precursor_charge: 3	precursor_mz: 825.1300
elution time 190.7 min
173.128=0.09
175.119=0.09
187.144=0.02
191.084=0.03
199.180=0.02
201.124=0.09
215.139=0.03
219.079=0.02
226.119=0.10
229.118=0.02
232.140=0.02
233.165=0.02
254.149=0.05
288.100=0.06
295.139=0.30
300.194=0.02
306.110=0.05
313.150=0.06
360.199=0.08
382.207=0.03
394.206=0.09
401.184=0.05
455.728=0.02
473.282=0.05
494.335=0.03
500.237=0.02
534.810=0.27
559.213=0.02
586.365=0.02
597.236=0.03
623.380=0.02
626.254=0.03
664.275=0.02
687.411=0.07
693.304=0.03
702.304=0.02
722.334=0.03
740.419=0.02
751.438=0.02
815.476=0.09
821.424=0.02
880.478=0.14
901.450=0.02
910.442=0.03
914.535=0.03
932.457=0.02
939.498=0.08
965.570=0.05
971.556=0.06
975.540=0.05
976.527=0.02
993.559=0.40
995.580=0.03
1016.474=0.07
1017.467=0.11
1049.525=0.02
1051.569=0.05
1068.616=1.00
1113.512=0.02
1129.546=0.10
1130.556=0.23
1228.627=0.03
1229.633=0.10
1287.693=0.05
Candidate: LGPLLEQEIPQSVPGVQTLLGAGR at M+1 - 90%
Modified residues: none; Chemical formula: C110H186N30O34; Calculated mass: 2471.3748 Da; Intensity explained: 66%; Protein's organism: Homo sapiens; Observed mass: 2472.368 Da (M+1 peak); Order taken from the database: L1-L5, P10-V13, G21-A22
What each peak is:
173.128=0.09 (none)
175.119=0.09 (y1)
187.144=0.02 (TL-CO internal)
191.084=0.03 (none)
199.180=0.02 (none)
201.124=0.09 (none)
215.139=0.03 (TL internal)
219.079=0.02 (none)
226.119=0.10 (PQ internal)
229.118=0.02 (none)
232.140=0.02 (y2)
233.165=0.02 (none)
254.149=0.05 (VPG internal)
288.100=0.06 (none)
295.139=0.30 (PQS-H2O internal)
300.194=0.02 (none)
306.110=0.05 (none)
313.150=0.06 (PQS internal)
360.199=0.08 (y4)
382.207=0.03 (PGVQ internal)
394.206=0.09 (none)
401.184=0.05 (none)
455.728=0.02 (none)
473.282=0.05 (y5)
494.335=0.03 (b5)
500.237=0.02 (LEQE internal)
534.810=0.27 (y11 2+)
559.213=0.02 (none)
586.365=0.02 (y6)
597.236=0.03 (none)
623.380=0.02 (b6)
626.254=0.03 (none)
664.275=0.02 (none)
687.411=0.07 (y7)
693.304=0.03 (none)
702.304=0.02 (none)
722.334=0.03 (none)
740.419=0.02 (y15 2+)
751.438=0.02 (b7)
815.476=0.09 (y8)
821.424=0.02 (none)
880.478=0.14 (b8)
901.450=0.02 (none)
910.442=0.03 (none)
914.535=0.03 (y9)
932.457=0.02 (none)
939.498=0.08 (none)
965.570=0.05 (a9)
971.556=0.06 (y10)
975.540=0.05 (b9-H2O)
976.527=0.02 (b9-NH3)
993.559=0.40 (b9)
995.580=0.03 (none)
1016.474=0.07 (none)
1017.467=0.11 (none)
1049.525=0.02 (none)
1051.569=0.05 (none)
1068.616=1.00 (y11)
1113.512=0.02 (none)
1129.546=0.10 (none)
1130.556=0.23 (none)
1228.627=0.03 (none)
1229.633=0.10 (none)
1287.693=0.05 (b12-H2O)

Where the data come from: The sample under study is from Homo sapiens. Conditions of this sample: material: cultured cells; medium: RPMI 1640 with 10% fetal calf serum. The peptides result from digestion with trypsin. The method of fragmentation was HCD.